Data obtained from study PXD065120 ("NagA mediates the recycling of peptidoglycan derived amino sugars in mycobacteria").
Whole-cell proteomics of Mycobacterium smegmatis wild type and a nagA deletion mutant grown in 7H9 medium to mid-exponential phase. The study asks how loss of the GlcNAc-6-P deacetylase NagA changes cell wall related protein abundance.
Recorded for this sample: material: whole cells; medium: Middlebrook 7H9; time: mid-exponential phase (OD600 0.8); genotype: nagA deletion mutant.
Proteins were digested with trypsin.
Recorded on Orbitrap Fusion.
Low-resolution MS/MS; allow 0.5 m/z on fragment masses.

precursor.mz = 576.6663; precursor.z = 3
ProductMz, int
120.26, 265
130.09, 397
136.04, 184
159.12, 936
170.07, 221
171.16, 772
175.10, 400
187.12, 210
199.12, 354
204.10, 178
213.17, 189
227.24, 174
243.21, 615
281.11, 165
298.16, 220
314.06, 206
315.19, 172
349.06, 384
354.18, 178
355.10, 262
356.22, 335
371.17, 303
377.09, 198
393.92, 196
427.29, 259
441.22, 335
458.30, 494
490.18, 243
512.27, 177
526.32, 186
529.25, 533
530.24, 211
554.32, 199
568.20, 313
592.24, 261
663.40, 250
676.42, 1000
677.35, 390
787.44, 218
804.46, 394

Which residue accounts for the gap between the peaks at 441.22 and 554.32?
The gap is 113.10, which matches leucine or isoleucine (L/I), residue mass 113.08.

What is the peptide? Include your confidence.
{"VVIELLAWQFASPVR": "99%"}

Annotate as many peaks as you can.
175.10 [y1], 371.17 [y3], 458.30 [y4], 529.25 [y5], 676.42 [y6], 804.46 [y7], 199.12 [b2], 441.22 [b4], 554.32 [b5], 354.18 [y3-NH3], 512.27 [y5-NH3], 393.92 [y7-H2O^2], 171.16 [a2], 526.32 [a5], 159.12 [imm W], 530.24 [y5 iso1], 677.35 [y6 iso1]

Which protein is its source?
Fatty acid synthase (MSMEI_4637, I7GCU8), residues 1664 to 1678.

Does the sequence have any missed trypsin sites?
None present.